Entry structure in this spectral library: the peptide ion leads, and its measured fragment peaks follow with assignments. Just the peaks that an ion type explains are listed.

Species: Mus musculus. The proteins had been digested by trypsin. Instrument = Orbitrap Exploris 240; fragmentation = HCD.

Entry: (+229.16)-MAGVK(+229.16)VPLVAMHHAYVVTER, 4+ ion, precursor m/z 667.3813
110.071	100	H immonium
136.076	40	Y immonium
175.119	24	y(1)
230.170	87	whole tag
287.135	12	y(2)-NH3
473.302	10	b(5)^2
487.251	15	y(4)-NH3
522.835	19	b(6)^2
586.319	10	y(5)-NH3
627.903	16	b(8)^2
677.438	17	b(9)^2
712.956	33	b(10)^2
766.413	22	y(6)
778.476	18	b(11)^2
837.447	36	y(7)
974.510	15	y(8)
Estimated probability: 99%

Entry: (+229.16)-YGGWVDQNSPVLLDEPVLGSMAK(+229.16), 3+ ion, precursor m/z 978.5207
169.133	60	internal PV-CO
185.092	3	internal SP
197.128	50	internal PV
202.082	4	internal NS
229.118	4	internal LD
230.170	24	whole tag
244.092	7	internal DQ
245.076	6	internal DE
284.160	7	internal SPV
310.212	20	internal PVL
342.129	5	internal DEP
342.202	7	internal LLD
376.275	37	y(1)
393.232	7	b(1)
423.296	3	internal PVLL
447.312	48	y(2)
450.254	4	b(2)
507.276	10	b(3)
516.309	5	y(8)^2
538.323	10	internal PVLLD
578.353	22	y(3)
665.383	27	y(4)
667.367	5	internal PVLLDE
693.355	46	b(4)
704.396	4	y(5)-H2O
722.405	100	y(5)
764.430	7	a(5)
792.423	52	b(5)
817.479	3	y(6)-H2O
835.490	45	y(6)
907.450	53	b(6)
934.559	8	y(7)
1007.514	4	a(7)
1013.600	3	y(8)-H2O
1031.610	64	y(8)
1035.508	29	b(7)
1121.555	5	a(8)
1142.641	5	y(9)-H2O
1149.551	33	b(8)
1160.653	10	y(9)
1208.588	12	a(9)
1218.573	21	b(9)-H2O
1236.583	51	b(9)
1275.681	18	y(10)
1388.772	9	y(11)
1404.709	8	a(11)
1415.680	4	b(11)-NH3
1432.705	16	b(11)
1545.788	8	b(12)
1773.904	3	b(14)
Estimated probability: 99%

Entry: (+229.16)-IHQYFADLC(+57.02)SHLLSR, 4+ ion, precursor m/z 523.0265
110.071	56	H immonium
120.081	100	F immonium
133.043	4	C(cam) immonium
136.076	21	Y immonium
175.119	6	y(1)
230.170	27	whole tag
304.689	7	b(3)^2
343.254	8	b(1)
375.236	4	y(3)
480.313	13	b(2)
488.317	4	y(4)
544.275	4	b(7)-NH3^2
625.377	3	y(5)
712.410	4	y(6)
872.440	5	y(7)
Estimated probability: 99%